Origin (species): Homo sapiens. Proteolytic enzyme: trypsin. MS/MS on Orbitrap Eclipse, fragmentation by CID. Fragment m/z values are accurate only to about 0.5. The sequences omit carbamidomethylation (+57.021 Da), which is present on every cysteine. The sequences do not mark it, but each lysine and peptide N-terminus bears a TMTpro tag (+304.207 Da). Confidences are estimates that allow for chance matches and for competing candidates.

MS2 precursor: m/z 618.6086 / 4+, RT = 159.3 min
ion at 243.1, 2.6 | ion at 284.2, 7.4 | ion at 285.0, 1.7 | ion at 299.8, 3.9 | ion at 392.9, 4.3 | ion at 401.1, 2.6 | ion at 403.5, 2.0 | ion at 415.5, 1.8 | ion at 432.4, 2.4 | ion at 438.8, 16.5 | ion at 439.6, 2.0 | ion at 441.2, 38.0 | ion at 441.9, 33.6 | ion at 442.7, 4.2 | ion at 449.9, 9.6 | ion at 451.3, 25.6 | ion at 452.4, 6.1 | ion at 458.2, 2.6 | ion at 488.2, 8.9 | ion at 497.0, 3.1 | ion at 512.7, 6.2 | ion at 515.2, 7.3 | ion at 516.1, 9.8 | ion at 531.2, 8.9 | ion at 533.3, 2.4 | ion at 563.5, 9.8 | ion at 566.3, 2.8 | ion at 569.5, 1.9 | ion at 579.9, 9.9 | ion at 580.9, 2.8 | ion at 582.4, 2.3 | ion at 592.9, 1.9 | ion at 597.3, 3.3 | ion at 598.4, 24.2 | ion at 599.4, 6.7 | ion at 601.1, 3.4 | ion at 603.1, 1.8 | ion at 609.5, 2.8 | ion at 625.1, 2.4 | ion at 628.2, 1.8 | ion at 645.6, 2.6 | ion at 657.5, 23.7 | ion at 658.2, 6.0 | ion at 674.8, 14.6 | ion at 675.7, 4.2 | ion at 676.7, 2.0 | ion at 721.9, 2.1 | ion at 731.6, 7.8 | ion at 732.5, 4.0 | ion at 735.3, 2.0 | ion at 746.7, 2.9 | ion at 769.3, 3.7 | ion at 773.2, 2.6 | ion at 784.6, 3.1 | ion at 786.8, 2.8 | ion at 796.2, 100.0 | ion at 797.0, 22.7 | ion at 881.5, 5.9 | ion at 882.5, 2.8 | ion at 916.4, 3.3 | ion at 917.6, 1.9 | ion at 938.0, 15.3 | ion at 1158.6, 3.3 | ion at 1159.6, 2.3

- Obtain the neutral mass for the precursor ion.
  The calculation (m/z − 1.00728) × 4 returns 2470.405 Da.

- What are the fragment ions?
  y1 = 451.3, y2 = 598.4, y2++ = 299.8, y3 = 784.6, y3++ = 392.9, y4 = 881.5, y4++ = 441.2, b6++ = 674.8, b7++ = 731.6, b8++ = 796.2, b10++ = 938.0, y1 isotope = 452.4, y2 isotope = 599.4

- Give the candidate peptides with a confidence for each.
  KYAETFLEPWFK
Certainty: confident